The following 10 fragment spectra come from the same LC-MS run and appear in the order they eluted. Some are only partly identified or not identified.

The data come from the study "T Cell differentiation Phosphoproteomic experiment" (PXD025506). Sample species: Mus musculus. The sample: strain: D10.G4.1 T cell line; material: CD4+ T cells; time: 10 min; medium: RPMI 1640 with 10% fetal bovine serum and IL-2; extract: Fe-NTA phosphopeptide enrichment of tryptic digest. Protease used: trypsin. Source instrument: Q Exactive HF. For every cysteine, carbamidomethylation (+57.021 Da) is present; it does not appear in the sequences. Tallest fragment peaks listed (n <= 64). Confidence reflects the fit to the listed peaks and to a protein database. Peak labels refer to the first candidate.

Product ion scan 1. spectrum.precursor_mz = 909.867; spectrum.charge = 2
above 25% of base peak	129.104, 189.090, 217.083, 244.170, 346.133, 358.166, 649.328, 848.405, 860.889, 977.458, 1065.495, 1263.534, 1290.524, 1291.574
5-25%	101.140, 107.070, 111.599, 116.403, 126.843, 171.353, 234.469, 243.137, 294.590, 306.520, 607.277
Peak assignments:
189.09: a2
217.08: b2
244.17: y2
848.41: y8
860.89: parent-H3PO4(2+)
977.46: y9
Best match: SEEIS[Phospho]ESESEETSAPK - 85%
Intensity explained: 38%
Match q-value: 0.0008

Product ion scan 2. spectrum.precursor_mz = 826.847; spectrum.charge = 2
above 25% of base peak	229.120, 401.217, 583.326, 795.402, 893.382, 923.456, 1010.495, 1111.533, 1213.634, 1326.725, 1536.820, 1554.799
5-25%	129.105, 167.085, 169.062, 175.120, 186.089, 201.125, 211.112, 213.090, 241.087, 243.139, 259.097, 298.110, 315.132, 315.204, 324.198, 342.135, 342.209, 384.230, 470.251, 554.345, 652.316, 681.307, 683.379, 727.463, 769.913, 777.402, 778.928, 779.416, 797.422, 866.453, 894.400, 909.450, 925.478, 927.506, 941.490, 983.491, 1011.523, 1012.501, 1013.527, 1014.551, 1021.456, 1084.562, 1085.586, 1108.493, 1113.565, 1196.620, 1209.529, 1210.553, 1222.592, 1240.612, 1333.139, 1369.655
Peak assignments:
169.06: b2-NH3
175.12: y1
186.09: b2
201.13: DL-CO internal
213.09: PD internal
229.12: DL internal
315.13: b3
401.22: y3
583.33: y5-H3PO4
681.31: y5
795.40: y7-H3PO4
893.38: y7
923.46: y9-H3PO4
1010.50: y10-H3PO4
1209.53: y11
Best match: GQEETSGAPDLS[Phospho]PER - 99%
Intensity explained: 41%
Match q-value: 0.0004

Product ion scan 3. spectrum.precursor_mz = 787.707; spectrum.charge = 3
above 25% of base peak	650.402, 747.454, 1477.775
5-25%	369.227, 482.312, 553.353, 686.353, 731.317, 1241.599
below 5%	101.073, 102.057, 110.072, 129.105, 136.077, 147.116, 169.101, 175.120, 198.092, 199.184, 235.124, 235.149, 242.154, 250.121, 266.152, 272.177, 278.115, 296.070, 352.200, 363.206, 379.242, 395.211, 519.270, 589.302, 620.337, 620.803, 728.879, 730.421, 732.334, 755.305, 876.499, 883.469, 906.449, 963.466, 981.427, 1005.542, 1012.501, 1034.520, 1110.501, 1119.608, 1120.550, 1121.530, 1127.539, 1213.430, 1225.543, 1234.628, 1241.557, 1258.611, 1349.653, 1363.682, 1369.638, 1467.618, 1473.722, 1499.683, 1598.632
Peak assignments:
101.07: a1
102.06: imm E
110.07: imm H
175.12: y1
198.09: b2-H3PO4
266.15: PPA internal
272.18: y2
296.07: b2
352.20: y3-NH3
369.23: y3
482.31: y4
553.35: y5
650.40: y6
730.42: y7-NH3
747.45: y7
876.50: y8
981.43: b8-NH3
1005.54: y9
1234.63: y11
Best match: QS[Phospho]PLQNHLEDNEEPPALPPR - 90%
Intensity explained: 61%
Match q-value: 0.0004

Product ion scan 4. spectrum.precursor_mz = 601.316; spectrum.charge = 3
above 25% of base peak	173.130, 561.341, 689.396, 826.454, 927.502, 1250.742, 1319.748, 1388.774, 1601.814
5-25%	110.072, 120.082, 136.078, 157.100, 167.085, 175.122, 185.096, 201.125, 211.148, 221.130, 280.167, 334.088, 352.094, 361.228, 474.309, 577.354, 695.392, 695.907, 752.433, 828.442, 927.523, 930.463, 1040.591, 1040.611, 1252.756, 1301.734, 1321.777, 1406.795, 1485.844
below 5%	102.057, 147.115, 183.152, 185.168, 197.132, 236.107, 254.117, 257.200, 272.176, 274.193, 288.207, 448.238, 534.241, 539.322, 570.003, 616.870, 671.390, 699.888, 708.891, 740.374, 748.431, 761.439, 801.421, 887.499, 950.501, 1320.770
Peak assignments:
110.07: imm H
173.13: a2
175.12: y1
183.15: LP-CO internal
201.13: b2
211.15: LP internal
274.19: y2
280.17: b3-H2O
352.09: PSS[Phospho] internal
361.23: y3
474.31: y4
561.34: y5
616.87: y11-H2O(2+)
671.39: y6-H2O
689.40: y6
752.43: y14-H3PO4(2+)
801.42: y14(2+)
826.45: y7
927.50: y8
1040.59: y9
1250.74: y11
1319.75: y12-H3PO4
1406.80: y13-H3PO4
1601.81: y14
Best match: SLPSS[Phospho]PLLTHQSISVR - 70%; else SLPS[Phospho]SPLLTHQSISVR - 25%
Too few site-determining ions to place the modification firmly.

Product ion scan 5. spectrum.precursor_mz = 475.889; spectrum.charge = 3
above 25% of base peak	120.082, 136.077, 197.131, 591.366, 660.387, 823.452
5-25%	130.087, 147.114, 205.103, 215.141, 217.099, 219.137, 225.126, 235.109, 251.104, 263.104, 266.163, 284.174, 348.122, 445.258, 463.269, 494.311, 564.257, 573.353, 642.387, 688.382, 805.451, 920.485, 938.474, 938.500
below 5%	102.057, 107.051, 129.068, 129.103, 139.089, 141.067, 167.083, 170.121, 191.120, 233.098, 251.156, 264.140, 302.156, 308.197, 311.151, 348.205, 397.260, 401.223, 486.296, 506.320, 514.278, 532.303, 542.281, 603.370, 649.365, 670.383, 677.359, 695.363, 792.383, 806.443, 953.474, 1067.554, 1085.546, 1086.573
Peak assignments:
102.06: a1
120.08: imm F
129.10: y1-H2O
130.09: y1-NH3
136.08: imm Y
147.11: y1
215.14: a2
225.13: b2-H2O
235.11: FD-CO internal
263.10: FD internal
266.16: y2-H2O
284.17: y2
308.20: PPL internal
348.21: PLH internal
397.26: y3
445.26: PPLH internal
494.31: y4
591.37: y5
660.39: y6-H3PO4
823.45: y7-H3PO4
938.47: y8-H3PO4
1085.55: y9-H3PO4
Best match: ELFDYS[Phospho]PPLHK - 99%
Intensity explained: 62%

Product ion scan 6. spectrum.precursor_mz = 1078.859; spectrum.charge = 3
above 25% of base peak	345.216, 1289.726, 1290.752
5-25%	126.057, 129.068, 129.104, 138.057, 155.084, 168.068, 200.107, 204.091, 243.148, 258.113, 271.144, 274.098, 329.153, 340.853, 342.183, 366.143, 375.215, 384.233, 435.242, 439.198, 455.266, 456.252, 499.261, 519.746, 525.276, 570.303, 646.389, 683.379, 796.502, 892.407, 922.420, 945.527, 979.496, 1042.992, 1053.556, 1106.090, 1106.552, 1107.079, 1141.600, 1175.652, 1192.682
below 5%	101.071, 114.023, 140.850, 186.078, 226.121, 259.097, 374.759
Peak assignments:
101.07: a2
129.07: b2
129.10: y1-H2O
200.11: b3
243.15: a4
258.11: AAD internal
271.14: b4
342.18: b5
345.22: y3
439.20: b6-H2O
455.27: y4-H2O
456.25: y4-NH3
570.30: b7
683.38: b8
796.50: y7
1106.09: y22(2+)
1175.65: y12-NH3
1192.68: y12
1289.73: y13
Best match: GAAAADLLSSS[Phospho]PESQHGGTQPPGGGQPLLQPTK - 50%; else GAAAADLLSS[Phospho]SPESQHGGTQPPGGGQPLLQPTK - 15%; else GAAAADLLS[Phospho]SSPESQHGGTQPPGGGQPLLQPTK - 15%; else GAAAADLLSSSPES[Phospho]QHGGTQPPGGGQPLLQPTK - 5%
Too few site-determining ions to place the modification firmly.

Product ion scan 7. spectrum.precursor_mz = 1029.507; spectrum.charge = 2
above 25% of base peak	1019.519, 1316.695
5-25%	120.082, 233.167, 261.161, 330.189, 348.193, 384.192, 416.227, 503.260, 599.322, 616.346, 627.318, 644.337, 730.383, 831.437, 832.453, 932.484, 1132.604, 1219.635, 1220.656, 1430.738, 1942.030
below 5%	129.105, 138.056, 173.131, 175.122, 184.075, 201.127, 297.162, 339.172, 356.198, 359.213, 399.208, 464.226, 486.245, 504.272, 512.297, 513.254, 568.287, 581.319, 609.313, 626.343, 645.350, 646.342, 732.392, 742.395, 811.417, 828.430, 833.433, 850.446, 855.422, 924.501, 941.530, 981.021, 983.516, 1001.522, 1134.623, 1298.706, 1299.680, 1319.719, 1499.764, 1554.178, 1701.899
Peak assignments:
120.08: imm F
173.13: SL-CO internal
175.12: y1
201.13: SL internal
233.17: a2
261.16: b2
348.19: b3
416.23: y4
503.26: y5
599.32: y6-NH3
616.35: y6
644.34: b6-H3PO4
730.38: y7
828.43: b8-H3PO4
831.44: y8
850.45: y17-H3PO4(2+)
932.48: y9
1019.52: y10
1132.60: y11
1219.64: y12
1316.70: y13
1430.74: y14
1499.76: y15-H3PO4
Best match: LFSLS[Phospho]NPSLSTTNLSGPSR - 95%
Intensity explained: 71%
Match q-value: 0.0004

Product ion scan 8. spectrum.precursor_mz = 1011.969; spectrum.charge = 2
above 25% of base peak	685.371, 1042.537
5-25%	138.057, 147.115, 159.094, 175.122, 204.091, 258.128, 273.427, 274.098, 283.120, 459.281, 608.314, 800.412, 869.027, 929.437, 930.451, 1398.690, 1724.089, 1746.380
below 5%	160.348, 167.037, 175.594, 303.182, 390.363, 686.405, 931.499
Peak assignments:
159.09: imm W
175.12: y1
258.13: b2
303.18: y2
459.28: y4
685.37: y6
800.41: y7
929.44: y8
1042.54: y9
1398.69: y12
Best match: WAS[Phospho]SLENLLEDPEGVQR - 45%; else WASS[Phospho]LENLLEDPEGVQR - 40%
Too few site-determining ions to place the modification firmly.

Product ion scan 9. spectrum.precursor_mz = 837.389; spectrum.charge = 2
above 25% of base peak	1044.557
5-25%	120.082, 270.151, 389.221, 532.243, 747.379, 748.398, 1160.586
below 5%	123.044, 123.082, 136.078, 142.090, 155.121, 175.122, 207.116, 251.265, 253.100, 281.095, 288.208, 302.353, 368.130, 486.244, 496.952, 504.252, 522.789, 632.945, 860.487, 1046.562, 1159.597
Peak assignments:
120.08: imm F
175.12: y1
253.10: a2
270.15: b3-H3PO4
281.10: b2
288.21: y2
368.13: b3
522.79: y9(2+)
860.49: y7
1159.60: y10
Best match: S[Phospho]LSFDPSLGLCELR - 80%; else SLS[Phospho]FDPSLGLCELR - 10%
Too few site-determining ions to place the modification firmly.

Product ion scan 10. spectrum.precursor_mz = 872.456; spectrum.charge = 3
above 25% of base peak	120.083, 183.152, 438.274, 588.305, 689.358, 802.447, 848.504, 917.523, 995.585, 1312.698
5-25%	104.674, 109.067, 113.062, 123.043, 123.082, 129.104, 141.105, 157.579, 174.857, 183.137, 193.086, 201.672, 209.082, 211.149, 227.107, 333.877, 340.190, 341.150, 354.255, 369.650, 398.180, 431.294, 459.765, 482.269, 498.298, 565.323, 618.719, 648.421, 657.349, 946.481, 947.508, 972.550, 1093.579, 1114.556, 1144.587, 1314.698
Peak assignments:
120.08: imm F
129.10: y1-H2O
183.15: PI-CO internal
211.15: PI internal
341.15: PAGD internal
498.30: b9-H3PO4(2+)
565.32: b5-H3PO4
588.31: y5
689.36: y6
802.45: y7
848.50: b8-H3PO4
946.48: b8
972.55: y9
995.59: b9-H3PO4
1093.58: b9
1144.59: y11
1312.70: y13
Best match: ERPIS[Phospho]LGIFPLPAGDGLLTPDTQK - 90%
Intensity explained: 56%
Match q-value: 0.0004